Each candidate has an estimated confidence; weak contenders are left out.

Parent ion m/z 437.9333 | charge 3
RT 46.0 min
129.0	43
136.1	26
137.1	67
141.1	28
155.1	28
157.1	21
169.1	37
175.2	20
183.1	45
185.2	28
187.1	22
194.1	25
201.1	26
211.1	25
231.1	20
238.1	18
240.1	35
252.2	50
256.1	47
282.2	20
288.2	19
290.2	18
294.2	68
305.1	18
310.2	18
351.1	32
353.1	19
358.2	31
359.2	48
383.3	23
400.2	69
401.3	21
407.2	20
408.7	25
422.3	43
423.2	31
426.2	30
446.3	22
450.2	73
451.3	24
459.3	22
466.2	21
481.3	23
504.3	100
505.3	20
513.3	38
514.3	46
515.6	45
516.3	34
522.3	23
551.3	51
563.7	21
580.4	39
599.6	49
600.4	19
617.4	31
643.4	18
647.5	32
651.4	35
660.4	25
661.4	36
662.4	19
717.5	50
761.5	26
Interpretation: LPALTVHVTQPK[Label:13C(6)15N(2)]
Certainty: firm, 99%
PTMs: a heavy SILAC label on K12
Theoretical neutral mass: 1310.7802 Da
Backbone bonds with an ion: 9 of 11
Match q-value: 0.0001
Protein match: Prosaposin (PSAP, P07602)
Protein positions: 393-404
Organism: Homo sapiens
Precursor neutral mass: 1310.778 Da
Stretches of unproven order: L1-P2, T9-Q10
Fragment ions: 551.3 [y10^2+], 252.2 [y2], 717.5 [y6], 359.2 [y6^2+], 183.1 [a2], 580.4 [y5], 240.1 [y6^3+], 155.1 [y1], 408.7 [y7^2+], 211.1 [b2], 481.3 [y4], 459.3 [y8^2+], 282.2 [b3]

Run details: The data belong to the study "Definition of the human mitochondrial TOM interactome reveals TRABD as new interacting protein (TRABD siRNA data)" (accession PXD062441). The origin of the sample is Homo sapiens. The peptides come from proteins digested with trypsin. Instrument = Orbitrap Ascend; fragmentation = HCD. Fragment m/z values are accurate only to about 0.5.